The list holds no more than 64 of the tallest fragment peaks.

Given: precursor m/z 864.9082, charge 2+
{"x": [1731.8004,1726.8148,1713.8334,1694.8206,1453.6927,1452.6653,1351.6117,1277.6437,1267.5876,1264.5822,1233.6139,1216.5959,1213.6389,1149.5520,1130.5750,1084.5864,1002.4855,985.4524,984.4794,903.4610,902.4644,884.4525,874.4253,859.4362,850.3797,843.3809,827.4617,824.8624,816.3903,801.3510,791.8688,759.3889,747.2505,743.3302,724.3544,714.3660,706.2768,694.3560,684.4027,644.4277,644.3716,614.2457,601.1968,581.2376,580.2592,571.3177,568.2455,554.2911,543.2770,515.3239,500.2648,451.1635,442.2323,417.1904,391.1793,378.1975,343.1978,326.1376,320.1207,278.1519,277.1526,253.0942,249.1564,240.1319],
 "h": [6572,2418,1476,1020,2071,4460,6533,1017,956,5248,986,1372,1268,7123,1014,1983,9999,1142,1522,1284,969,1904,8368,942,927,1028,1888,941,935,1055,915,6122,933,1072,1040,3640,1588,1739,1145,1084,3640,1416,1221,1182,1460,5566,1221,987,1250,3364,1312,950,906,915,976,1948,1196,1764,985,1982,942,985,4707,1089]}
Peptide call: YITSDFQDDELNIR
Conf.: 99%
Modified residues: none | Calculated mass: 1727.8002 Da | Error: +0.9 ppm | Share of listed intensity explained: 48% | Source protein: Chloride channel accessory 3A2 (Clca3a2, Q9EQR4) | Protein positions: 540-553 | Measured neutral mass: 1727.802 Da
Peak identities: 249.1564 a2; 277.1526 b2; 378.1975 b3; 515.3239 y4; 580.2592 b5; 644.3716 y5; 759.3889 y6; 874.4253 y7; 984.4794 y8-H2O; 985.4524 y8-NH3; 1002.4855 y8; 1149.5520 y9; 1264.5822 y10; 1351.6117 y11; 1452.6653 y12

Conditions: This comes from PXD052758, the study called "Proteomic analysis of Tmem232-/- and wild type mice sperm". The analysed material came from Mus musculus. Sample conditions: material: sperm from caudal epididymis; time: 8 weeks old; multiplexed genotypes: Tmem232 knockout and wild type. Cleaved with trypsin. The experiment used timsTOF Pro as its mass spectrometer. Fragments with a clear isotope pattern were recalculated as singly charged ions.